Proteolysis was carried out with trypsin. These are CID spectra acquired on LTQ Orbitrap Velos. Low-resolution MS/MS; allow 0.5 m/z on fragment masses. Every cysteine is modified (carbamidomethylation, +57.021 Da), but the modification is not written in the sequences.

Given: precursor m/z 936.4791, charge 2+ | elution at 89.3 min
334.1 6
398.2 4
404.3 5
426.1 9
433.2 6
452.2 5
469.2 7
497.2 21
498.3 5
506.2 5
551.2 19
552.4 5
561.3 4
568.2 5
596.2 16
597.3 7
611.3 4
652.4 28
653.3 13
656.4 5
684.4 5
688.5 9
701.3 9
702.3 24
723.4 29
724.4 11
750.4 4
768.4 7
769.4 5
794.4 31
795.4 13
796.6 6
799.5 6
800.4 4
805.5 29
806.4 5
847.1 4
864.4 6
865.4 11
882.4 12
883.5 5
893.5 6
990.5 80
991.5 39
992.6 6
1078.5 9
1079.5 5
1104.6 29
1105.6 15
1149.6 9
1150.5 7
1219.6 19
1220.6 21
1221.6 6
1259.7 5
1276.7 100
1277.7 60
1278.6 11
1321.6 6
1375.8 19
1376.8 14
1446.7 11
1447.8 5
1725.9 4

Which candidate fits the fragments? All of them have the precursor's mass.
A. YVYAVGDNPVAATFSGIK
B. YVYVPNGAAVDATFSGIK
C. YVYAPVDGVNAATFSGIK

Candidate A, YVYAVGDNPVAATFSGIK. The b and y ion matches total 24 for A, 14 for B and 18 for C.

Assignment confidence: 99%
Fragment matches: a3 at 398.2; y4 at 404.3; b3 at 426.1; a4 at 469.2; b4 at 497.2; b4 13C at 498.3; y5 at 551.2; y5 13C at 552.4; a5 at 568.2; b5 at 596.2; b5 13C at 597.3; y6 at 652.4; b6 at 653.3; y14 2+ at 688.5; y7 at 723.4; y7 13C at 724.4; b7-H2O at 750.4; b7 at 768.4; y8 at 794.4; y8 13C at 795.4; y16 2+ at 805.5; b8-H2O at 864.4; b8-NH3 at 865.4; b8 at 882.4; b8 13C at 883.5; y9 at 893.5; y10 at 990.5; y10 13C at 991.5; b10 at 1078.5; b10 13C at 1079.5; y11 at 1104.6; y11 13C at 1105.6; b11 at 1149.6; b11 13C at 1150.5; y12 at 1219.6; b12 at 1220.6; b12 13C at 1221.6; y13-NH3 at 1259.7; y13 at 1276.7; y13 13C at 1277.7; b13 at 1321.6; y14 at 1375.8; y14 13C at 1376.8; y15 at 1446.7; y15 13C at 1447.8; b17 at 1725.9